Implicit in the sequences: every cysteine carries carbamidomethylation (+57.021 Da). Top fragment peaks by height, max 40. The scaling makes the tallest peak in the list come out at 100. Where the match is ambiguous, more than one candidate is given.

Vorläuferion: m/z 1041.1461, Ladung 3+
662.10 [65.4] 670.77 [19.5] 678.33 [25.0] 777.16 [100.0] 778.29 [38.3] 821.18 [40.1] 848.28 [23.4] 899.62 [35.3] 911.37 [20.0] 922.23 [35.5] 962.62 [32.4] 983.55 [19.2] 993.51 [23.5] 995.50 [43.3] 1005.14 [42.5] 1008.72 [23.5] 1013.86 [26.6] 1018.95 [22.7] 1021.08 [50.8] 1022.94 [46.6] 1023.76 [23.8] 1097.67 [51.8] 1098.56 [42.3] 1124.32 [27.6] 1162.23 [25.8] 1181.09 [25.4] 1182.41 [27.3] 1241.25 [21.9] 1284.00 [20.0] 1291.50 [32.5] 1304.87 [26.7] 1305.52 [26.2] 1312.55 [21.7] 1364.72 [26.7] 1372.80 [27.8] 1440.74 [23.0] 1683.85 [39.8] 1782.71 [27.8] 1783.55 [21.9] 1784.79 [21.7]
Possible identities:
- GLSLEAEVGAIGGEEDGVVGTGEFADPEECK: good, 90%
Mods: only the fixed ones | Elemental formula: C131H205N33O53S | Monoisotopic mass: 3120.4081 Da | Error: +2.7 ppm | Matched intensity: 36% | Backbone bonds with an ion: 8 of 30 | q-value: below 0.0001 | Measured neutral mass: 3120.416 Da | Residues the ladder does not order: G1-V8, G9-V18, G20-G22, P27-K31
Annotation:
- y5, 662.10
- y6, 777.16
- y6 iso1, 778.29
- y7, 848.28
- y8, 995.50
- y21++ or b12, 1097.67
- y9, 1124.32
- y23++, 1162.23
- b18, 1683.85
- b19, 1782.71
- b19 iso1, 1783.55

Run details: In terms of species, the sample is from Eubacterium limosum. Sample details: strain: ATCC 8486; genome: CP019962.1; material: cells; treatment: gamma-butyrobetaine as growth substrate; dose: 50 mM; medium: defined anaerobic low salt medium. Cleaved with trypsin. The instrument used was Orbitrap Fusion. MS2 resolution: low (0.5 m/z tolerance).